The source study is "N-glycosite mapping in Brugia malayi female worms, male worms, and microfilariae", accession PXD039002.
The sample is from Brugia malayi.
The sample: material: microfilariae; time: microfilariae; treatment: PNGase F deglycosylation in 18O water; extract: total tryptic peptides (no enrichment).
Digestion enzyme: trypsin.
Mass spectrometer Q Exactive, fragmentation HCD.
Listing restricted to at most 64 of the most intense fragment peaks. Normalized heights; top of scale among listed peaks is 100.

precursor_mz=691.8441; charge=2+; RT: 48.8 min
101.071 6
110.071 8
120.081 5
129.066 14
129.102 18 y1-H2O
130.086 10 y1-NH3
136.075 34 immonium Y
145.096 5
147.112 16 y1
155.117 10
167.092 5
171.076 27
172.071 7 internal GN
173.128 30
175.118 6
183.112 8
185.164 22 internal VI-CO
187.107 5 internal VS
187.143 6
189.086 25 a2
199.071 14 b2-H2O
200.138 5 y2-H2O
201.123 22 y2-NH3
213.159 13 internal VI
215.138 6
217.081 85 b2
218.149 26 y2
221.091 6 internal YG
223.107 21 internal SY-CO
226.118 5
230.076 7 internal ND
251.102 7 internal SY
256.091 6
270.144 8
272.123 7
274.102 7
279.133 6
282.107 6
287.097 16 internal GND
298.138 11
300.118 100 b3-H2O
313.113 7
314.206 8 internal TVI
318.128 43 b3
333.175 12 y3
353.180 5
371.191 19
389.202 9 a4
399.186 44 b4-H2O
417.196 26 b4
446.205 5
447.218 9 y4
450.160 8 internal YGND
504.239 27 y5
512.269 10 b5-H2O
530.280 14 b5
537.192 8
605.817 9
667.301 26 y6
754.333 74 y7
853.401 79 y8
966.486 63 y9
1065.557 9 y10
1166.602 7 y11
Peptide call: TDTVIVSYGNDAK [0.99]
Molecular formula: C59H95N15O23; Bonds covered: 11 of 12; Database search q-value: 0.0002; Residues whose order the peaks leave open: T1-D2